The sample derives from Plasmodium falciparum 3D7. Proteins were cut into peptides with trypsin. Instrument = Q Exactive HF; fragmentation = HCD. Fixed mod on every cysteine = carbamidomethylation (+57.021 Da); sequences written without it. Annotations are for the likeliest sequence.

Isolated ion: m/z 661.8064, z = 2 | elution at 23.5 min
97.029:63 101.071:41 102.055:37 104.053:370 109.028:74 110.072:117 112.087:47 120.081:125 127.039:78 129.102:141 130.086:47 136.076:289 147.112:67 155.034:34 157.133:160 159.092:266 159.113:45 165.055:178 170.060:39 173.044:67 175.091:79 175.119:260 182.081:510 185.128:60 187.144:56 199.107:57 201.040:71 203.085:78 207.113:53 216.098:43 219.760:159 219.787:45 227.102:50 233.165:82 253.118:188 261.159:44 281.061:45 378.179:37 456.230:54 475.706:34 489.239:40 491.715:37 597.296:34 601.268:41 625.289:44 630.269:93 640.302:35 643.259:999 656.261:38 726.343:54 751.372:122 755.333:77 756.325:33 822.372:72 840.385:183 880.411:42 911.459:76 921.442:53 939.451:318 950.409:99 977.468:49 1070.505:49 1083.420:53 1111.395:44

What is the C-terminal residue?
Tyrosine [Y].

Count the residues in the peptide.
Length: 12 residues.

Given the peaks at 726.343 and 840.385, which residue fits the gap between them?
Difference 114.042, in line with asparagine (N) (residue mass 114.043).

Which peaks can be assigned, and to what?
182.081 y1, 253.118 y2, 185.128 b2, 625.289 b6, 726.343 b7, 840.385 b8, 939.451 b9, 822.372 b8-H2O, 921.442 b9-H2O, 157.133 a2, 597.296 a6, 911.459 a9, 104.053 M immonium, 110.072 H immonium, 136.076 Y immonium

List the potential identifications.
ALDTSHTNVMAY [99%]

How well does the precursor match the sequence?
m/z calculated: 661.8059. Resulting error: +0.8 ppm.

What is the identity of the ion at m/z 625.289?
You are looking at b6 at m/z 625.289, which corresponds to the first 6 residues (ALDTSH), charge 1+.

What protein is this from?
L-lactate dehydrogenase (PF3D7_1324900, Q76NM3), residues 45 to 56.

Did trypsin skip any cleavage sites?
Missed cleavages: none.